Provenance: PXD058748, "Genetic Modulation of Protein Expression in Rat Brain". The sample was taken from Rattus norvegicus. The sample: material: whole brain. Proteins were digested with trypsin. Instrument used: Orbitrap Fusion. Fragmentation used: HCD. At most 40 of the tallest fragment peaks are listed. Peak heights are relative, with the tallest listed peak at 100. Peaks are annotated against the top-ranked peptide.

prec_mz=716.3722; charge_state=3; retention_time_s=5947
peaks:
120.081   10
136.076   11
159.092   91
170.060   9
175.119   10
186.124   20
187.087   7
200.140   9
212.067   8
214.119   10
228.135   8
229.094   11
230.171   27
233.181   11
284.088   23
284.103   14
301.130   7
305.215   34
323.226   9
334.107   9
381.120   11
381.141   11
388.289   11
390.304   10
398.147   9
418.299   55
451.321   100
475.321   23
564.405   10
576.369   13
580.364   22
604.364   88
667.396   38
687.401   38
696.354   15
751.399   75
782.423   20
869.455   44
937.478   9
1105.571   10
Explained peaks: y1 (451.321) | y2 (580.364) | y3 (667.396) | y4 (782.423) | y5 (869.455) | b1 (418.299) | b2 (475.321) | b3 (604.364) | b4 (751.399) | b5 (937.478) | b4-64 (687.401) | a1 (390.304) | a3 (576.369) | internal NL-28 (200.140) | internal NL (228.135) | internal NN (229.094) | internal WN (301.130) | internal GEM[Oxidation] (334.107) | immonium W (159.092) | tag ion (305.215)
Best hit: [TMTpro]-LGEM[Oxidation]WNNLSDSEK[TMTpro] (very strong)
Modifications: a TMTpro tag on the N-terminus, oxidation on M4 and a TMTpro tag on K13; Chemical formula: C80[13C]14H149N19[15N]4O31S; Monoisotopic mass: 2146.0862 Da; Intensity explained: 74%; Bonds covered: 10 of 12; Stretches of unproven order: N6-L8